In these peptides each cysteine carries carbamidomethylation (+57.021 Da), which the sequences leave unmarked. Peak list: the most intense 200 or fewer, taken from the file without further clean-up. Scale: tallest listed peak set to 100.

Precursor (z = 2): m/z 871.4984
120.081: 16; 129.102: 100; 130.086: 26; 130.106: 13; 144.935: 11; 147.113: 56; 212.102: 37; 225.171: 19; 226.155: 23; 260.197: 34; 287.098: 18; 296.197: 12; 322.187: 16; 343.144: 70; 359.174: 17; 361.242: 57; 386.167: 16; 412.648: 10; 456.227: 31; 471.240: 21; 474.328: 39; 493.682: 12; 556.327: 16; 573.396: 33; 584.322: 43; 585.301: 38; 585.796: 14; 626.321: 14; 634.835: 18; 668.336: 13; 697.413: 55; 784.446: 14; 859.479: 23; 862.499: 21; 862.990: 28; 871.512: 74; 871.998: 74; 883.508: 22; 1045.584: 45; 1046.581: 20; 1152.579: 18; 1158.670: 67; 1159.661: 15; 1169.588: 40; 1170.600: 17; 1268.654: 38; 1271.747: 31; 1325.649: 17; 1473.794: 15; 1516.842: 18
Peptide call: KPNMIISVNGDVITIK (confidence 99%)
Chemical formula: C77H136N20O23S | Theoretical neutral mass: 1740.9808 Da | Matched intensity: 80% | Bonds covered: 11 of 15 | From protein: Fatty acid-binding protein, adipocyte (FABP4, P15090) | Organism: Homo sapiens | Order not shown by the fragments: K1-P2, N3-M4, N9-D11
Ions assigned: 129.102 (y1-18) | 130.086 (y1-17) | 130.106 (y1-18 iso1) | 147.113 (y1) | 212.102 (internal PN) | 226.155 (b2) | 260.197 (y2) | 287.098 (internal NGD) | 322.187 (b3-18) | 343.144 (internal PNM) | 359.174 (internal NMI) | 361.242 (y3) | 386.167 (internal VNGD) | 456.227 (internal PNMI) | 471.240 (b4) | 474.328 (y4) | 556.327 (a5) | 573.396 (y5) | 584.322 (b5) | 585.301 (b11(2+)) | 626.321 (b12-17(2+)) | 634.835 (b12(2+)) | 697.413 (b6) | 784.446 (b7) | 859.479 (y8) | 862.499 (p-18(2+)) | 862.990 (p-17(2+)) | 883.508 (b8) | 1045.584 (y10) | 1046.581 (y10 iso1) | 1152.579 (b11-17) | 1158.670 (y11) | 1169.588 (b11) | 1170.600 (b11 iso1) | 1268.654 (b12) | 1271.747 (y12) | 1516.842 (y14)

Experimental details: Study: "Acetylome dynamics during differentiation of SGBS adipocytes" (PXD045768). Organism(s): Homo sapiens. Sample details: strain: SGBS; material: differentiating adipocytes (cells); treatment: adipogenic differentiation; extract: acetyl-lysine immunoaffinity enriched peptides. Protein digestion was performed with trypsin. Instrument of acquisition: Q Exactive HF.